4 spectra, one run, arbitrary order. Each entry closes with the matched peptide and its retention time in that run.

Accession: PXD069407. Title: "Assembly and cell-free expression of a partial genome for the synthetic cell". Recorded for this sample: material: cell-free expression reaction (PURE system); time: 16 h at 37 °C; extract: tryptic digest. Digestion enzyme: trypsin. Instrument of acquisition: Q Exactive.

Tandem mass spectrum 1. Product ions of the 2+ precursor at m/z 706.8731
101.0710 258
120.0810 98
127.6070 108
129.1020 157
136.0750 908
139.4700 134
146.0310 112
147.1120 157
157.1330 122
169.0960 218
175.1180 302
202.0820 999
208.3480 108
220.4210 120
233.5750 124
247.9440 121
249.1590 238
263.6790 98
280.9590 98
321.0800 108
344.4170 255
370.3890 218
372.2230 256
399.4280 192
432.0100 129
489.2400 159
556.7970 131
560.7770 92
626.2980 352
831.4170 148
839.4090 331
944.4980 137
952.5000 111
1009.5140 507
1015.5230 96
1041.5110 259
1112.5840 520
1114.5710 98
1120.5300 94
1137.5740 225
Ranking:
* SNVPALEACPQKR - 99%
Peak labels: [(101.0710, "Imm-Q"), (175.1180, "y1"), (202.0820, "b2"), (556.7970, "y10(2+)"), (831.4170, "y7"), (944.4980, "y8"), (1015.5230, "y9"), (1112.5840, "y10")]
Retention time: 54.5 min

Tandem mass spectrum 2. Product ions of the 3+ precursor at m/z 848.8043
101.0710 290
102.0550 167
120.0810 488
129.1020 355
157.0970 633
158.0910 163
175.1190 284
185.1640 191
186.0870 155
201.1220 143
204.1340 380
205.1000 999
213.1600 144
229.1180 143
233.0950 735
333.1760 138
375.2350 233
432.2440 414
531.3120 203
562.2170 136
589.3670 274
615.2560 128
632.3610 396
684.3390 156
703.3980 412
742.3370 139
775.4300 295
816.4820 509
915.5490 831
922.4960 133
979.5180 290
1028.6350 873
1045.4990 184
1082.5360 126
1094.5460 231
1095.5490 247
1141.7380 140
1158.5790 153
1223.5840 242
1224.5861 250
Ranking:
* TMVDDLKNQLGSTIIVLATVVEGK - 99%
Peak labels: [(101.0710, "Imm-Q"), (102.0550, "Imm-E"), (129.1020, "y1-H2O"), (185.1640, "int. IV-CO"), (201.1220, "int. TV"), (204.1340, "y2"), (205.1000, "a2"), (213.1600, "int. IV"), (229.1180, "int. DL"), (233.0950, "b2"), (333.1760, "y3"), (432.2440, "y4"), (531.3120, "y5"), (562.2170, "b5"), (632.3610, "y6"), (703.3980, "y7"), (816.4820, "y8"), (915.5490, "y9"), (1028.6350, "y10"), (1045.4990, "b9"), (1158.5790, "b10")]
Apparently also in the isolation window: NAQGELEIQVGDEVDVALDAVEDGFGETLLSR, charge 4, m/z 847.92; its peaks: y1 175.1190, b2 186.0870, y3 375.2350, y5 589.3670, b7 742.3370, y7 775.4300, y8 922.4960, y9 979.5180, y10 1094.5460, y11 1223.5840
Retention time: 122.5 min

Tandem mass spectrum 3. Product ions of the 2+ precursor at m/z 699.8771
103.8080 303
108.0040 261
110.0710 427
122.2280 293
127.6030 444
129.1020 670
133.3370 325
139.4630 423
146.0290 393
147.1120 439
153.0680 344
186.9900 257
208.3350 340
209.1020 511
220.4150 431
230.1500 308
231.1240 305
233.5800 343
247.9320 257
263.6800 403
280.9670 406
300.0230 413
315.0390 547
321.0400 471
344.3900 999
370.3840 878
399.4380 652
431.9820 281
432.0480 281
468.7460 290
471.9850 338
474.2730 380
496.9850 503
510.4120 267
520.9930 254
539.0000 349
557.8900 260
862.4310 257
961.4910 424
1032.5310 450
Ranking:
* TKHAVTEASPMVK - 99%
Peak labels: [(110.0710, "Imm-H"), (129.1020, "y1-H2O"), (147.1120, "y1"), (230.1500, "b2"), (474.2730, "y4"), (862.4310, "y8"), (961.4910, "y9"), (1032.5310, "y10")]
Retention time: 31.0 min

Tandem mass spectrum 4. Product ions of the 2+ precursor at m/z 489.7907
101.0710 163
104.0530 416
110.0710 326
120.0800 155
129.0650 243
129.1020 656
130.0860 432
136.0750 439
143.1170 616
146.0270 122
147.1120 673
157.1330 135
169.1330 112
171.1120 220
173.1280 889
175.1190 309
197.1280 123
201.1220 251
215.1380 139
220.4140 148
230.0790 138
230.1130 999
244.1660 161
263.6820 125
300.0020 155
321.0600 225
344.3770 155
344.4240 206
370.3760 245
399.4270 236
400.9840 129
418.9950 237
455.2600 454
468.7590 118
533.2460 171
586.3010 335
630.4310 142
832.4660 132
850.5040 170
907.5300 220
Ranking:
* AGGYTRILK - 99%
Peak labels: [(101.0710, "a2"), (129.0650, "b2"), (129.1020, "y1-H2O"), (130.0860, "y1-NH3"), (136.0750, "Imm-Y"), (147.1120, "y1"), (630.4310, "y5"), (832.4660, "b8"), (850.5040, "y7"), (907.5300, "y8")]
Retention time: 47.9 min